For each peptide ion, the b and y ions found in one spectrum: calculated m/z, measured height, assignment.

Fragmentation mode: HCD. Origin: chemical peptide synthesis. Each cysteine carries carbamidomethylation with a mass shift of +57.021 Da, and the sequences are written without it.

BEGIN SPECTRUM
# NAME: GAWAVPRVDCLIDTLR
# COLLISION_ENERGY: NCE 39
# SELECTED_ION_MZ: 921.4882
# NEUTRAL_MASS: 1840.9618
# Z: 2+
"peak_mz","Rel. Int.","label"
"129.066","4","b_2"
"175.119","87","y_1"
"288.203","10","y_2"
"315.145","89","b_3"
"386.182","77","b_4"
"389.251","100","y_3"
"485.251","6","b_5"
"504.278","9","y_4"
"582.303","3","b_6"
"679.366","10","y_11²⁺"
"730.446","5","y_6"
"738.405","4","b_7"
"764.419","4","y_13²⁺"
"837.473","3","b_8"
"890.476","40","y_7"
"952.500","45","b_9"
"1005.503","8","y_8"
"1104.572","11","y_9"
"1112.531","6","b_10"
"1225.615","9","b_11"
"1357.726","4","y_11"
"1453.726","37","b_13"
"1554.773","4","b_14"
END SPECTRUM

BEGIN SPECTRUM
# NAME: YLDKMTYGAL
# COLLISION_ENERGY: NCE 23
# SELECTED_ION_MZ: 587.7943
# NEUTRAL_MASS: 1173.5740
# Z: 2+
"peak_mz","Rel. Int.","label"
"132.102","53","y_1"
"203.139","20","y_2"
"260.160","11","y_3"
"277.155","29","b_2"
"392.182","6","b_3"
"423.224","8","y_4"
"486.728","13","b_8²⁺"
"520.277","3","b_4"
"522.247","22","b_9²⁺"
"524.271","4","y_5"
"651.317","4","b_5"
"655.312","2","y_6"
"752.365","16","b_6"
"783.407","8","y_7"
"898.434","100","y_8"
"915.428","22","b_7"
"972.450","44","b_8"
"1011.518","17","y_9"
"1043.487","72","b_9"
END SPECTRUM

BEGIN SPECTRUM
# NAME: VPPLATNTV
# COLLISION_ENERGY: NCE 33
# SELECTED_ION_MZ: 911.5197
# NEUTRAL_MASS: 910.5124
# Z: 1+
"peak_mz","Rel. Int.","label"
"197.128","37","b_2"
"219.134","2","y_2"
"294.181","20","b_3"
"333.177","1","y_3"
"407.265","15","b_4"
"434.225","2","y_4"
"478.302","24","b_5"
"505.262","2","y_5"
"579.350","8","b_6"
"693.393","7","b_7"
"715.398","14","y_7"
"794.441","22","b_8"
"812.451","100","y_8"
END SPECTRUM

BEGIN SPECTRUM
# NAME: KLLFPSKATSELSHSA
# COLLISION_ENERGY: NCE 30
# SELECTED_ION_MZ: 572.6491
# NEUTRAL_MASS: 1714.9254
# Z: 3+
"peak_mz","Rel. Int.","label"
"177.087","23","y_2"
"242.186","17","b_2"
"314.146","21","y_3"
"355.270","17","b_3"
"401.178","14","y_4"
"416.196","1","y_8²⁺"
"443.281","10","b_8²⁺"
"493.805","4","b_9²⁺"
"502.339","30","b_4"
"515.762","7","y_10²⁺"
"559.278","7","y_11²⁺"
"599.392","3","b_5"
"601.843","3","b_11²⁺"
"607.804","100","y_12²⁺"
"643.305","11","y_6"
"681.338","51","y_13²⁺"
"686.424","10","b_6"
"701.901","7","b_13²⁺"
"730.337","24","y_7"
"737.880","44","y_14²⁺"
"770.430","7","b_14²⁺"
"794.422","37","y_15²⁺"
"814.519","4","b_7"
"831.384","25","y_8"
"902.421","24","y_9"
"1030.516","3","y_10"
"1117.548","6","y_11"
"1214.601","10","y_12"
END SPECTRUM

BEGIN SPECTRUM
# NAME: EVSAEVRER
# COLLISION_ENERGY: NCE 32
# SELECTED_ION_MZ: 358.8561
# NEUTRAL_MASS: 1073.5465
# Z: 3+
"peak_mz","Rel. Int.","label"
"175.119","16","y_1"
"229.118","1","b_2"
"280.169","27","y_4²⁺"
"304.162","6","y_2"
"344.690","11","y_5²⁺"
"380.209","25","y_6²⁺"
"423.725","100","y_7²⁺"
"460.263","1","y_3"
"473.259","6","y_8²⁺"
"559.331","1","y_4"
"688.374","2","y_5"
END SPECTRUM

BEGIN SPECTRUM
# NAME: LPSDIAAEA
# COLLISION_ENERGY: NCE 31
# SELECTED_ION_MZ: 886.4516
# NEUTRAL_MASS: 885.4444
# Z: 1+
"peak_mz","Rel. Int.","label"
"211.144","8","b_2"
"219.098","2","y_2"
"290.135","2","y_3"
"298.176","3","b_3"
"413.203","100","b_4"
"526.287","27","b_5"
"597.324","22","b_6"
"668.361","13","b_7"
"773.368","7","y_8"
"797.404","11","b_8"
END SPECTRUM

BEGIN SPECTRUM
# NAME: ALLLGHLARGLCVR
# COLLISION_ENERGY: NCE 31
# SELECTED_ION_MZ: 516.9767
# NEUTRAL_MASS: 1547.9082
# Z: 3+
"peak_mz","Rel. Int.","label"
"175.119","4","y_1"
"185.128","30","b_2"
"298.213","14","b_3"
"416.235","3","y_7²⁺"
"472.777","5","y_8²⁺"
"541.306","10","y_9²⁺"
"569.817","87","y_10²⁺"
"604.324","2","y_5"
"626.359","91","y_11²⁺"
"682.901","100","y_12²⁺"
"739.443","4","y_13²⁺"
END SPECTRUM